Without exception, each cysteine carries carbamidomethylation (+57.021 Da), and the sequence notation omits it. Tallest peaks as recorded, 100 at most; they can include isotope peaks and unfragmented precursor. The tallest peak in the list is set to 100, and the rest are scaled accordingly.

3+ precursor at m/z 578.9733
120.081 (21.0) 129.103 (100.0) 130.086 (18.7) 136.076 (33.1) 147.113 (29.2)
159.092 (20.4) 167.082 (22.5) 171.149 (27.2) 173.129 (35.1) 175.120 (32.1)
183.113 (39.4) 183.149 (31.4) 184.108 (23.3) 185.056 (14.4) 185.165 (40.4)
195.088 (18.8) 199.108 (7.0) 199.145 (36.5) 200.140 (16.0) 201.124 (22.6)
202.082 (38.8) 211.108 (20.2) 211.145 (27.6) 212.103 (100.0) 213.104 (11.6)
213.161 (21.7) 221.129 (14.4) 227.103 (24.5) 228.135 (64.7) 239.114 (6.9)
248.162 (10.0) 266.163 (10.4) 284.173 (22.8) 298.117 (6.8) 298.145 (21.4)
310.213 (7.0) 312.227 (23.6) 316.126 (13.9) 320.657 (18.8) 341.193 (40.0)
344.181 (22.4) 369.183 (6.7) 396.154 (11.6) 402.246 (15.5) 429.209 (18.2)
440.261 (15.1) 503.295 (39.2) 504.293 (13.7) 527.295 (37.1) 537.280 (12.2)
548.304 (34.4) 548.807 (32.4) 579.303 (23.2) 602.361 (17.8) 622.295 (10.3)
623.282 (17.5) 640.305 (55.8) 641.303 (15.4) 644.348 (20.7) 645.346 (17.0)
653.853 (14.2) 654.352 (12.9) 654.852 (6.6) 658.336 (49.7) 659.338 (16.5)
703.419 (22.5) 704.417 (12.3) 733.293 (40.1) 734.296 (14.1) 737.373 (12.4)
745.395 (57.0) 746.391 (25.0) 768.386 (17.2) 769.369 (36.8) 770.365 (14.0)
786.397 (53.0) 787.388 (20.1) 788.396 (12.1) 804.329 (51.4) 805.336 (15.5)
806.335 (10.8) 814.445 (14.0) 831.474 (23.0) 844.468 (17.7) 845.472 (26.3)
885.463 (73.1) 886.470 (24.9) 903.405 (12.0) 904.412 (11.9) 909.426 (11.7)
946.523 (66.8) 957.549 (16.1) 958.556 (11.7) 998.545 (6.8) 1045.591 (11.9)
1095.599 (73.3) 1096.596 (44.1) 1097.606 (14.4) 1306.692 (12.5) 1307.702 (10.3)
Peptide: INSNPNPLVQMSVGHK [99%]
Modifications: none | Formula: C74H123N23O23S | Cleavages seen: 12 of 15 | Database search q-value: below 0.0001 | Protein: Extended synaptotagmin-2 (Esyt2, Q3TZZ7) | Residues: 478-493 | Taxon: Mus musculus
Annotated peaks:
- y1-H2O, 129.103
- y1-NH3, 130.086
- y1, 147.113
- a2, 200.140
- b2-NH3, 211.108
- b2, 228.135
- y2-H2O, 266.163
- y2, 284.173
- internal NSN-H2O, 298.117
- internal PLV, 310.213
- internal NSN, 316.126
- y3, 341.193
- b4, 429.209
- y4, 440.261
- y5, 527.295
- y10^2, 548.304
- y10^2 M+1, 548.807
- b6-H2O, 622.295
- b6-NH3, 623.282
- b6, 640.305
- b6 M+1, 641.303
- y12^2, 653.853
- y12^2 M+1, 654.352
- y12^2 M+2, 654.852
- y6, 658.336
- y6 M+1, 659.338
- y7-H2O, 768.386
- y7-NH3, 769.369
- y7, 786.397
- y8, 885.463
- y8 M+1, 886.470
- y9, 998.545
- y10, 1095.599
- y10 M+1, 1096.596
- y10 M+2, 1097.606
- y12, 1306.692
- y12 M+1, 1307.702

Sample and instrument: Organism: Mus musculus. Sample conditions: strain: GAN-KP gastric cancer cells; material: extracellular vesicles from conditioned medium. enzyme=trypsin. Mass spectrometer used: Q Exactive.